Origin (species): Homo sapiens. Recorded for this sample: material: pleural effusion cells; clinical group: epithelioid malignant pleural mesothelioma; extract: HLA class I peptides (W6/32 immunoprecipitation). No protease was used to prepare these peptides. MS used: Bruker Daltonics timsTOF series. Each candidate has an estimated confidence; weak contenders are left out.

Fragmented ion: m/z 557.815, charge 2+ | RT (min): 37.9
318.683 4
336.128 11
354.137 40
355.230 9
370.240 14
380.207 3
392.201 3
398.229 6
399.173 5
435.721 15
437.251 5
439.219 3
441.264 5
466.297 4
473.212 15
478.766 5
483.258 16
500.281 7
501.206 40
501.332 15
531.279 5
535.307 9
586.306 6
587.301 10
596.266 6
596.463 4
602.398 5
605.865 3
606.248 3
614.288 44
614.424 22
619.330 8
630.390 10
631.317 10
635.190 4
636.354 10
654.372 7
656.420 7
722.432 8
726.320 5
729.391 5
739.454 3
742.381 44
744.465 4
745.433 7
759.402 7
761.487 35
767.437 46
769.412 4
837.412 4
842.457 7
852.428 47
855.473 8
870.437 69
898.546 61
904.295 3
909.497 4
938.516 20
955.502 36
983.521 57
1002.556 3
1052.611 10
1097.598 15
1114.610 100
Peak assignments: {"y4+": 501.332, "y5+": 614.424, "y6+": 761.487, "y7+": 898.546, "b3+": 354.137, "b4+": 501.206, "b5+": 614.288, "b6+": 742.381, "b7+": 870.437, "b7++": 435.721, "b8+": 983.521, "y3-H2O+": 355.230, "y6-NH3+": 744.465, "y7-NH3++": 441.264, "b3-H2O+": 336.128, "b5-H2O+": 596.266, "b7-H2O+": 852.428, "b8-H2O++": 483.258, "a4+": 473.212, "p+": 1114.610, "int(LKQ)": 370.240}
Call: SEHFLKQLL - 99%
Molecular formula: C52H83N13O14
Theoretical neutral mass: 1113.6182 Da
Explained intensity: 66%
Backbone bonds with an ion: 7 of 8
From protein: ADP-ribosylhydrolase ARH3 (ADPRS, Q9NX46)
Residues: 208-216
Taxon: Homo sapiens
Neutral mass: 1113.615 Da
Order not shown by the fragments: S1-E2